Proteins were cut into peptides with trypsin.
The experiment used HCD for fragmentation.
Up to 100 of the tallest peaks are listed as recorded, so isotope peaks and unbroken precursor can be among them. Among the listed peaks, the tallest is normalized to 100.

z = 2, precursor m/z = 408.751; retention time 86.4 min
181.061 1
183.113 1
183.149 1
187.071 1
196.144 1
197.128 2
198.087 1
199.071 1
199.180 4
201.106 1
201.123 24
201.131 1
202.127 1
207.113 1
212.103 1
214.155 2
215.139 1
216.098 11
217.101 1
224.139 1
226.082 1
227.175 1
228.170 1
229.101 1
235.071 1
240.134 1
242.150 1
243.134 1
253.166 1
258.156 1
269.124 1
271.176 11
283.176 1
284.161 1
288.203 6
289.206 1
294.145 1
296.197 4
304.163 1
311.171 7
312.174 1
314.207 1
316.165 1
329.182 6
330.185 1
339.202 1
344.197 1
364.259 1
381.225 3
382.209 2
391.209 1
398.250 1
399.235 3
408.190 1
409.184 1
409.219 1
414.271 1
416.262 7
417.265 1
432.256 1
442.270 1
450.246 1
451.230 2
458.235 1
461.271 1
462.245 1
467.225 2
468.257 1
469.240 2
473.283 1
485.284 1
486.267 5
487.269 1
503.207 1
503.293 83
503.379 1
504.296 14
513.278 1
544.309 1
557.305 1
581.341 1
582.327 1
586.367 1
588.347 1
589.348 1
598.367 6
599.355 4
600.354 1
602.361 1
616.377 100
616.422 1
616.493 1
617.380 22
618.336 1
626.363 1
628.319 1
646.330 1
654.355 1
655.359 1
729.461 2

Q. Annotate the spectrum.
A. 288.203 = y2 +IR | 416.262 = y3 +Q | 503.293 = y4 +S | 616.377 = y5 +I | 729.461 = y6 +L | 201.123 = b2 +SL | 314.207 = b3 +I | 271.176 = y2-NH3 | 398.250 = y3-H2O | 399.235 = y3-NH3 | 485.284 = y4-H2O | 486.267 = y4-NH3 | 598.367 = y5-H2O | 599.355 = y5-NH3 | 183.113 = b2-H2O | 296.197 = b3-H2O | 198.087 = internal SQ-H2O | 199.180 = internal LI-CO | 214.155 = internal QI-CO | 216.098 = internal SQ | 227.175 = internal LI | 242.150 = internal QI | 311.171 = internal ISQ-H2O | 329.182 = internal ISQ | 202.127 = b2 isotope | 217.101 = internal SQ isotope | 289.206 = y2 isotope | 312.174 = internal ISQ-H2O isotope | 330.185 = internal ISQ isotope | 417.265 = y3 isotope | 487.269 = y4-NH3 isotope | 504.296 = y4 isotope | 600.354 = y5-NH3 isotope | 617.380 = y5 isotope

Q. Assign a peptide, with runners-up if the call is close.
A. {"SLISQIR": "99%"}
Likely interfering peptide: SFRAPSLYER (3+), giving 304.163 = y2 | 391.209 = b3 | 462.245 = b4 | 467.225 = y3 | 646.330 = b6